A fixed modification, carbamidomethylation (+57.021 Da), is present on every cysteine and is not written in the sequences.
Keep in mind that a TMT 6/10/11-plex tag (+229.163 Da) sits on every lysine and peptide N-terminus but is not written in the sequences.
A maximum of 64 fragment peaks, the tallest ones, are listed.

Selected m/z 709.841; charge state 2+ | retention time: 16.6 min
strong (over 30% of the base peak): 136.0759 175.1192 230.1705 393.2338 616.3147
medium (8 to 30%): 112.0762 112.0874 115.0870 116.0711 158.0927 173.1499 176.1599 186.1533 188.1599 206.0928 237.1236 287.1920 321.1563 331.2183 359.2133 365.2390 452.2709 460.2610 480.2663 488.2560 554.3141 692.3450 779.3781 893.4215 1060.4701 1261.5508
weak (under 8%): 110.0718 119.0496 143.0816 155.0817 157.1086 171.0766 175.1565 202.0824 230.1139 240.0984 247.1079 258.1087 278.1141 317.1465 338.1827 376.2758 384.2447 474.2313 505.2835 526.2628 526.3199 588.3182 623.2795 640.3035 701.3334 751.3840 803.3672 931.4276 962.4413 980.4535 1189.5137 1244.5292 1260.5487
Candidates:
  EEQYNSTYR (0.99)
Calculated monoisotopic mass: 1417.6677 Da | Backbone bonds with an ion: 8 of 8 | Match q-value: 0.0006
Annotated peaks: intact tag (230.1705) | imm(Y) (136.0759) | y1 (175.1192) | b3 (616.3147) | b1 (359.2133) | y1-NH3 (158.0927) | b2 (488.2560) | a1 (331.2183) | b4 (779.3781) | y2-NH3 (321.1563) | imm(R-NH3) (112.0874) | b5 (893.4215) | a2 (460.2610) | y8 (1060.4701) | internal EQ-CO (230.1139) | y7 (931.4276) | y2 (338.1827) | a3 (588.3182) | internal YN (278.1141) | internal EQ (258.1087) | y6 (803.3672) | a4 (751.3840) | internal EQ-H2O (240.0984) | b6 (980.4535) | y4 (526.2628) | y5 (640.3035) | y5-NH3 (623.2795) | p-NH3++ (701.3334) | b6-H2O (962.4413) | y1-H2O (157.1086) | internal NS (202.0824)

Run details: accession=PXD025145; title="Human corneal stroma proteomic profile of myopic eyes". Origin (species): Homo sapiens. Sample conditions: run type: fraction series; material: corneal stroma tissue (surgical lenticule); clinical group: myopia; tmt channels: low myopia (3 pools) and high myopia (3 pools); fraction: fraction 2. The proteins had been digested by trypsin. Setup: Q Exactive, HCD.